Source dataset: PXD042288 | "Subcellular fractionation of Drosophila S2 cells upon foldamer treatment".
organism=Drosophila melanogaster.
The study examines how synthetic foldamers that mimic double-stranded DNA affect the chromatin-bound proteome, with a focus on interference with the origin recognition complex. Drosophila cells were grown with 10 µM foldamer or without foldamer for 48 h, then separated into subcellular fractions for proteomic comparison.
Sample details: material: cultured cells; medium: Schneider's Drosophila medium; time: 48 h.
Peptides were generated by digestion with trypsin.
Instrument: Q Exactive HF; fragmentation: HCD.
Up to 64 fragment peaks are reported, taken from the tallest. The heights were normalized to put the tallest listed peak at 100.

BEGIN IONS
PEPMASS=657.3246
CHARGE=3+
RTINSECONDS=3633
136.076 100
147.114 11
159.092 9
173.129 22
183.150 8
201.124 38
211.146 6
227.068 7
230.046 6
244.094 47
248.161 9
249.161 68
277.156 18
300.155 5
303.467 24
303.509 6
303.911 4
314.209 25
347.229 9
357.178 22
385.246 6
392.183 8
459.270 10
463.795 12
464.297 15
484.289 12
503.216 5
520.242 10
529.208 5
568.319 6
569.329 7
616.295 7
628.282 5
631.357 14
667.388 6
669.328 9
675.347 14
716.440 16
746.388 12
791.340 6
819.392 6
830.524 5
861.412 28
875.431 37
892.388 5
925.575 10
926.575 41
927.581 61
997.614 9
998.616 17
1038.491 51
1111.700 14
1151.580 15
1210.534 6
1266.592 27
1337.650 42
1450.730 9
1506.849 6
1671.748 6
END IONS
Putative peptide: YLDQIADLYEDFHVTK
Match probability: 0.99
Runners-up: none
Modifications: none
Monoisotopic mass: 1968.9469 Da
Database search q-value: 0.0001
Protein match: ATPase ASNA1 homolog (CG1598, Q7JWD3)
Protein positions: 288-303
Protein's organism: Drosophila melanogaster
Precursor neutral mass: 1968.952 Da
Order not shown by the fragments: Y1-L2
Annotation: 136.076 immonium Y | 249.161 a2 | 1038.491 y8 | 244.094 internal DQ | 1337.650 y11 | 201.124 internal VT | 875.431 y7 | 1266.592 y10 | 173.129 internal VT-CO | 357.178 internal LDQ | 277.156 b2 | 1151.580 y9 | 631.357 y5 | 746.388 y6 | 484.289 y4 | 147.114 y1 | 520.242 b4 | 248.161 y2 | 669.328 y11++ | 347.229 y3 | 1450.730 y12 | 392.183 b3 | 616.295 b5-NH3 | 819.392 b7 | 300.155 internal IAD | 503.216 b4-NH3 | 529.208 internal EDFH